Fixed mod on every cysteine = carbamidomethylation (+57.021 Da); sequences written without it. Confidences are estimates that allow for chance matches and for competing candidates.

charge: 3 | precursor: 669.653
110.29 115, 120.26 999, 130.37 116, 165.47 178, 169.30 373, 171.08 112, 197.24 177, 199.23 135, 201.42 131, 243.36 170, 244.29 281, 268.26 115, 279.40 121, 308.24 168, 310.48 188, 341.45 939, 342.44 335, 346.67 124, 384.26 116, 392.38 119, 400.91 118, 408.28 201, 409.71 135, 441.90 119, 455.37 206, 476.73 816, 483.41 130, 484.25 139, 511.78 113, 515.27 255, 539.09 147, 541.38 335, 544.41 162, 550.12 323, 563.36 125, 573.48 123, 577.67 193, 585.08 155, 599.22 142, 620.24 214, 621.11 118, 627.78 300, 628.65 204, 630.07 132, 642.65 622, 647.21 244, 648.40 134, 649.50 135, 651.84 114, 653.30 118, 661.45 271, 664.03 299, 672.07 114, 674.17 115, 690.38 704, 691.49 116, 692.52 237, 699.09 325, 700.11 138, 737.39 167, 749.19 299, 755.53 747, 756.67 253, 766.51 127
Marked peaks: 244.29 is y2 +PK, 341.45 is y3 +P, 541.38 is y5 +AE, 642.65 is y6 +T, 755.53 is y7 +L, 476.73 is y9++ +PV, 550.12 is y10++ +F, 630.07 is y11++ +C, 563.36 is b4, 692.52 is b5 +E, 455.37 is b7++ +GC, 577.67 is b9++ +FP, 664.03 is p-H2O+++, 110.29 is Imm-H, 120.26 is Imm-F, 756.67 is y7 iso1
First choice: (-17.03)-QWHQEGCFPVLTAEPPK 0.99
Modifications: cyclisation to pyroglutamate on the N-terminus
Calculated mass: 2005.9356 Da
Intensity explained: 44%
Bond coverage: 11 of 16
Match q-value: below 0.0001
Protein: Beta-crystallin B1 (Crybb1, Q9WVJ5)
Position in protein: 234-250
Protein's organism: Mus musculus
Observed mass: 2005.937 Da

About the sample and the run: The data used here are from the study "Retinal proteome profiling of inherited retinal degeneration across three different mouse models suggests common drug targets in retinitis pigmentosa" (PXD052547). Biological source: Mus musculus. Experimental condition: material: retina; genotype: RhoP23H/WT heterozygous; health: retinitis pigmentosa model (autosomal dominant). The sample was digested using trypsin. Tandem mass spectra were obtained on Orbitrap Fusion Lumos by means of HCD fragmentation. Fragment tolerance: 0.5 m/z.